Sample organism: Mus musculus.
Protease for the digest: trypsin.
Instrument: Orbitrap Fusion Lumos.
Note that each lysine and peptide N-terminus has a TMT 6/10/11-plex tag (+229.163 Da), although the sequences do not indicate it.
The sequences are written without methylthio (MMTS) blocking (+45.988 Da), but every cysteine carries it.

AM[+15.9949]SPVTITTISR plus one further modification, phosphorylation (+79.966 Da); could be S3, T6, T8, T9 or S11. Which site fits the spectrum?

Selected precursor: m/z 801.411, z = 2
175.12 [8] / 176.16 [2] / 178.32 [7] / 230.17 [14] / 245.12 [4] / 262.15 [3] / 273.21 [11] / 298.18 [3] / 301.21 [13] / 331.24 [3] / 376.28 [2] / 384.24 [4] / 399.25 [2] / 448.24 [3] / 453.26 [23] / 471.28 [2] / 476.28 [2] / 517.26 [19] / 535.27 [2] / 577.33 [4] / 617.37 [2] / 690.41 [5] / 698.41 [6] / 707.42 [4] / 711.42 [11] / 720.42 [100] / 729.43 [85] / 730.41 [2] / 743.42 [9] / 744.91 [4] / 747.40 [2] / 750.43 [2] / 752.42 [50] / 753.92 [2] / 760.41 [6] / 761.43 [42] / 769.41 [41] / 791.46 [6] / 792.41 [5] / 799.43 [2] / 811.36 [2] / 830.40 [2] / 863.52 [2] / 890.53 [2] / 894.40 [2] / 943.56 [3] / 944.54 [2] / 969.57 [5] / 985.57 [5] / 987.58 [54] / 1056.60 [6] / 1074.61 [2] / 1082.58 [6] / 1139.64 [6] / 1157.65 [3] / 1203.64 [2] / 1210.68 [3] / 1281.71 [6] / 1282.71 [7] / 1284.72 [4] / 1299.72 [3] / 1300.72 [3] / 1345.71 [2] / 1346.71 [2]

The site turns out to be S3: AM[+15.9949]S[+79.9663]PVTITTISR. Putting the modification on S3 matches y7 at 791.46, b5 at 811.36 and y9 at 987.58; putting it on T6 does not. Putting the modification on S3 matches y6 at 690.41, y7 at 791.46 and y9 at 987.58; putting it on T8 does not. Evidence: y6 at 690.41, y7 at 791.46 and y9 at 987.58. Fits S3. Does not fit T9.

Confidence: very strong, 99%
Annotated peaks: 175.12: y1, 230.17: cleaved tag, 245.12: y2-NH3, 262.15: y2, 273.21: a1, 298.18: int(PVT), 301.21: b1, 384.24: b2-CH4SO, 448.24: b2, 476.28: y4, 517.26: b3-H3PO4, 577.33: y5, 690.41: y6, 752.42: parent-H3PO4++, 769.41: parent-CH4SO++, 791.46: y7, 792.41: parent-H2O++, 811.36: b5, 890.53: y8, 894.40: b6-H2O, 969.57: y9-H2O, 987.58: y9, 1056.60: y10-H3PO4, 1203.64: y11-H3PO4